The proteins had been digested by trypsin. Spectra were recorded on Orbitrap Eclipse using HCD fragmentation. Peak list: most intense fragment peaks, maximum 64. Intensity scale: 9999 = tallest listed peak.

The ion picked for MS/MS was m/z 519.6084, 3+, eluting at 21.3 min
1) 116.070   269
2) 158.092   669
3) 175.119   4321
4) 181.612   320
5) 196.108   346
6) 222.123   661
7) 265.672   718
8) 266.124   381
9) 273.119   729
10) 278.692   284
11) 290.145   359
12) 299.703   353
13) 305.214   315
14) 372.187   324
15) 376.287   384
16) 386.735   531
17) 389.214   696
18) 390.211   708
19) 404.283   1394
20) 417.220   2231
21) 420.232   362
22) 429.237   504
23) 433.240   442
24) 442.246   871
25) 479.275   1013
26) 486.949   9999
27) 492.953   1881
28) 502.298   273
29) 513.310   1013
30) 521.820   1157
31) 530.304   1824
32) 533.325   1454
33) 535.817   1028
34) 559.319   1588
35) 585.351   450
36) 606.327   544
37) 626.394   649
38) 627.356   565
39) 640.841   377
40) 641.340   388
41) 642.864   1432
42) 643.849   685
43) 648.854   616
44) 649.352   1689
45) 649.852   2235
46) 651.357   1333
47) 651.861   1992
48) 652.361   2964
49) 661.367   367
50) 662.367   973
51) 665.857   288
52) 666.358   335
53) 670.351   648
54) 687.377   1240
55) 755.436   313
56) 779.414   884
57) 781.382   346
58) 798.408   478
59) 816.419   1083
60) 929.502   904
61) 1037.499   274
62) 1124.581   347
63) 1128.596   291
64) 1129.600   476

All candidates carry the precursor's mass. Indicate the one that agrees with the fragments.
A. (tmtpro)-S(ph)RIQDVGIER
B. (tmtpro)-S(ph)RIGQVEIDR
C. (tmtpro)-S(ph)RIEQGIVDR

Final answer: C, (tmtpro)-S(ph)RIEQGIVDR. Ion types: b and y; matched: 3 for A, 5 for B and 8 for C.

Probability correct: 99%
Fragment matches:
175.12	y(1)
290.15	y(2)
389.21	y(3)
502.30	y(4)
559.32	y(5)
687.38	y(6)
816.42	y(7)
929.50	y(8)
158.09	y(1)-NH3
273.12	y(2)-NH3
372.19	y(3)-NH3
670.35	y(6)-NH3
798.41	y(7)-H2O
265.67	b(2)-H3PO4^2
386.74	b(4)-H3PO4^2
1037.50	b(6)-H2O
479.28	b(6)-H3PO4^2
535.82	b(7)-H3PO4^2
585.35	b(8)-H3PO4^2
642.86	b(9)-H3PO4^2
486.95	precursor-H3PO4^3
305.21	tag ion